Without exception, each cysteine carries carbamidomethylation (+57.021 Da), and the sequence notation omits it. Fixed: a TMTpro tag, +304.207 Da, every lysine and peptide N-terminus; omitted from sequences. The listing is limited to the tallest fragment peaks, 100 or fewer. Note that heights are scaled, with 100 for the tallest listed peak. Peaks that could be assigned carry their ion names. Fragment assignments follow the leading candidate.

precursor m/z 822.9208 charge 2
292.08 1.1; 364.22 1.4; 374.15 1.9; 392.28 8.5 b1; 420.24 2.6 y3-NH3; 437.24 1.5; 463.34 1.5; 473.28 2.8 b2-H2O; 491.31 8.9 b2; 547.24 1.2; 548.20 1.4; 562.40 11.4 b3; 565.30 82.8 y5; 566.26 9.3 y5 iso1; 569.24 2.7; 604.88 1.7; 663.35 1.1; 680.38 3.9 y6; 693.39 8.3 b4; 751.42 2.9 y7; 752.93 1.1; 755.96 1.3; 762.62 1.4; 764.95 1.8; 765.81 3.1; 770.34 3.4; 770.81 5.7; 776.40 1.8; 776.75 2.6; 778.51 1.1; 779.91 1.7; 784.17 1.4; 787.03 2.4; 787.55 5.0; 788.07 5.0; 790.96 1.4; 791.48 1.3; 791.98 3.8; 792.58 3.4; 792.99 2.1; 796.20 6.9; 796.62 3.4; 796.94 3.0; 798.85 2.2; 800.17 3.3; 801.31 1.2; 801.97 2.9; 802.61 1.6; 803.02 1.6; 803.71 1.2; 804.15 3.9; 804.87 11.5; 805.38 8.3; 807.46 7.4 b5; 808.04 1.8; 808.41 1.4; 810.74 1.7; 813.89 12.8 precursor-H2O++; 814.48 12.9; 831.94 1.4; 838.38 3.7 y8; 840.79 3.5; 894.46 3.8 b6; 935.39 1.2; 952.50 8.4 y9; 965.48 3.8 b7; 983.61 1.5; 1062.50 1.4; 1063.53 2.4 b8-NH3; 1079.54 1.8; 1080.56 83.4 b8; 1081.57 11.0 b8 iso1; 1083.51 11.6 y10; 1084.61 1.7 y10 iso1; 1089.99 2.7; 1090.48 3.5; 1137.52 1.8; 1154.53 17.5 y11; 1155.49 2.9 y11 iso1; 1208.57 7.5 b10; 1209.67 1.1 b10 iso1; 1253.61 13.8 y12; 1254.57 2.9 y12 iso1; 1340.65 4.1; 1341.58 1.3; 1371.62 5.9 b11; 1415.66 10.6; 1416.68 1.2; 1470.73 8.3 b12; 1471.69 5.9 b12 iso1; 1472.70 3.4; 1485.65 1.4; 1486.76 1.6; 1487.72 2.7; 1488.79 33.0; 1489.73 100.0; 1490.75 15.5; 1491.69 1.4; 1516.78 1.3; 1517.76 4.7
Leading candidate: SVAMNSADGAYVR
Estimated probability: 0.99
Modifications: only the fixed ones
Precursor error: +0.5 ppm
Share of listed intensity explained: 52%
Cleavages seen: 11 of 12
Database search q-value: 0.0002
Protein: Protein TolB (KY5_5698, A0A291QGS9)
Location: 262-274
Measured neutral mass: 1643.827 Da

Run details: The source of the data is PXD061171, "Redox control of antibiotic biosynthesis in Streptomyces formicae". The specimen is from Streptomyces formicae. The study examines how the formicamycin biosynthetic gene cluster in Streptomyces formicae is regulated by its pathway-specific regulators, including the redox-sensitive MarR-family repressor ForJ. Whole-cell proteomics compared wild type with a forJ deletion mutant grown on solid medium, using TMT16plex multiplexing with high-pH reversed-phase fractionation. Sample details: material: whole-cell biomass; medium: SFM agar; time: 5 days growth. Proteins were subjected to digestion with trypsin. Peptides were fragmented with CID and the spectra were recorded on Orbitrap Eclipse. Fragment masses are of low resolution, good to about 0.5 m/z.